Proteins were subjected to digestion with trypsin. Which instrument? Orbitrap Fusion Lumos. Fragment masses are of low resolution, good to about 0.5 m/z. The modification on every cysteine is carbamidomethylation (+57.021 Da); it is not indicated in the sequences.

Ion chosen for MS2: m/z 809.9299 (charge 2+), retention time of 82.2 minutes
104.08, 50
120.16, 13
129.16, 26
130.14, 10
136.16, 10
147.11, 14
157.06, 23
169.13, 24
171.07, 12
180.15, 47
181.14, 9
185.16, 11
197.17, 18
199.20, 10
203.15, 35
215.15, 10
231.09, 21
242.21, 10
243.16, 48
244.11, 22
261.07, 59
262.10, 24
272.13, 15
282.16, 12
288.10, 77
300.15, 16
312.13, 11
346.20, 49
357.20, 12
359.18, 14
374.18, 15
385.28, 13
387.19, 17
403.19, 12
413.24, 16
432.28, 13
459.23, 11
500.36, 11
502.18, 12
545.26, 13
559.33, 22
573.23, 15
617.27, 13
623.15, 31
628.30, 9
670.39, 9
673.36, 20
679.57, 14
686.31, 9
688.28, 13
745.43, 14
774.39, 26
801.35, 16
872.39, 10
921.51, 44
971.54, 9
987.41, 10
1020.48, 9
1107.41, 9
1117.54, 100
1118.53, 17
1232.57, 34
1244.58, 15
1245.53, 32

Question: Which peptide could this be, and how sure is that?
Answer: GVMVDPVFTGAIDAVK
Conf.: 99%

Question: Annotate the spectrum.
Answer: y1 at 147.11 | y4 at 432.28 | y5 at 545.26 | y7 at 673.36 | y8 at 774.39 | y9 at 921.51 | y10 at 1020.48 | y11 at 1117.54 | y11 2+ at 559.33 | y12 at 1232.57 | b2 at 157.06 | b3 at 288.10 | b4 at 387.19 | b5 at 502.18 | y3-NH3 at 300.15 | a4 at 359.18 | a7 at 670.39 | a2 or y1-H2O at 129.16 | immonium M at 104.08 | immonium F at 120.16 | y11 13C at 1118.53

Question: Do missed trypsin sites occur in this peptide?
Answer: No missed cleavages.

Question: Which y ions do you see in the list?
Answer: y1, y4, y5, y7, y8, y9, y10, y11 and y12.